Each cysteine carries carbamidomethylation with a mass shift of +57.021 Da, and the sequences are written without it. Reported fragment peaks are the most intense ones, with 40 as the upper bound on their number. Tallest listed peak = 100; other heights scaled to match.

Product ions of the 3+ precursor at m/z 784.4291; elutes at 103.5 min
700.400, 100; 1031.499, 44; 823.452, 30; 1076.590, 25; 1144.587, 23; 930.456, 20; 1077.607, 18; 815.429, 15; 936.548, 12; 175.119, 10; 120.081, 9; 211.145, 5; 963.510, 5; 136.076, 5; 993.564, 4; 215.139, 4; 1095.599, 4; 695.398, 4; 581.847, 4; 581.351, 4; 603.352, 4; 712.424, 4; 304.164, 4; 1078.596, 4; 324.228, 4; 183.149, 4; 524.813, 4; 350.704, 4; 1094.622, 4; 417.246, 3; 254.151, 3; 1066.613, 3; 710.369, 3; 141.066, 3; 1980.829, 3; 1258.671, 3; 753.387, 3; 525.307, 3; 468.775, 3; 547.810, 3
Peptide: IPLIEEQLGTLITDDPSVIER, almost certain, 99%
Modifications: none; Elemental formula: C104H175N25O36; Matched intensity: 80%; Bond coverage: 16 of 20; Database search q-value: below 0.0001; Source protein: 3-hydroxyisobutyryl-CoA hydrolase (A0A3Q7EK95); Organism: Solanum lycopersicum; Measured neutral mass: 2350.265 Da; Order taken from the database: I1-P2, I4-E6, S17-V18
Fragment annotation: y1 175.119, y2 304.164, y3 417.246, y5 603.352, y6 700.400, y6++ 350.704, y7 815.429, y8 930.456, y9 1031.499, y10 1144.587, b2 211.145, b3 324.228, b6 695.398, b7 823.452, b8 936.548, b9 993.564, b10 1094.622, b10-H2O 1076.590, a2 183.149, a10 1066.613, TL internal 215.139, PLIEEQ internal 710.369

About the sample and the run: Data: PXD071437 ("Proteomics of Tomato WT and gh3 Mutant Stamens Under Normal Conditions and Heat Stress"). Sample from Solanum lycopersicum. Sample details: strain: Micro-Tom; material: stamens from 10 mm floral buds. The enzyme used for digestion was trypsin. The experiment used Q Exactive as its mass spectrometer.